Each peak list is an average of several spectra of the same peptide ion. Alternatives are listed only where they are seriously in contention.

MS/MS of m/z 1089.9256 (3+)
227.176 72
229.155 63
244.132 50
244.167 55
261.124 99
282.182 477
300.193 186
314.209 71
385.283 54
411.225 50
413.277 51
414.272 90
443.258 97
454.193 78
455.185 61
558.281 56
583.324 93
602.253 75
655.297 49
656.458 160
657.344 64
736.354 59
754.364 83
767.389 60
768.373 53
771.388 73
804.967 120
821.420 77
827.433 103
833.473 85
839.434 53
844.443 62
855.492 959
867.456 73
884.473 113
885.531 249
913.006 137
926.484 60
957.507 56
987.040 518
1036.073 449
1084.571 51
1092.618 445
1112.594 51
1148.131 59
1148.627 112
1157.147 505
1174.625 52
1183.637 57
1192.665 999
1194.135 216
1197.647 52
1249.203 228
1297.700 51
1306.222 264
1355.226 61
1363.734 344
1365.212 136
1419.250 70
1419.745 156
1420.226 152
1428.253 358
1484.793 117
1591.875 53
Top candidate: VSLLEDNLAELVFDTPLWLVDNDRLVLR [99%]
PTMs: none | Molecular formula: C149H239N37O45 | Theoretical neutral mass: 3266.7551 Da | Intensity explained: 74% | Bonds covered: 14 of 27 | Order taken from the database: V1-L3, V12-F13, P16-D21, N22-D23, R24-R28
Identified fragments: y5 = 656.458, y7 +ND = 885.531, y13++ = 804.967, y14++ +T = 855.492, y15++ +D = 913.006, y17++ +VF = 1036.073, y18++ +L = 1092.618, y19++ +E = 1157.147, y20++ +A = 1192.665, y21++ +L = 1249.203, y22++ +N = 1306.222, y23++ +D = 1363.734, y24++ +E = 1428.253, y25++ +L = 1484.793, b3 +VSL = 300.193, b4 +L = 413.277, b6 +ED = 657.344, b7 +N = 771.388, b8 +L = 884.473, b11 +AEL = 1197.647, y19-H2O++ = 1148.131, y19-NH3++ = 1148.627, y22-NH3++ = 1297.700, y23-NH3++ = 1355.226, y24-H2O++ = 1419.250, y24-NH3++ = 1419.745, b3-H2O = 282.182, b7-NH3 = 754.364, b8-NH3 = 867.456, a4 = 385.283, internal LL = 227.176, internal SLL = 314.209, internal SLLE = 443.258, y24-NH3++ isotope = 1420.226

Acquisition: The sample was obtained from Escherichia coli. Spectra were acquired by HCD fragmentation.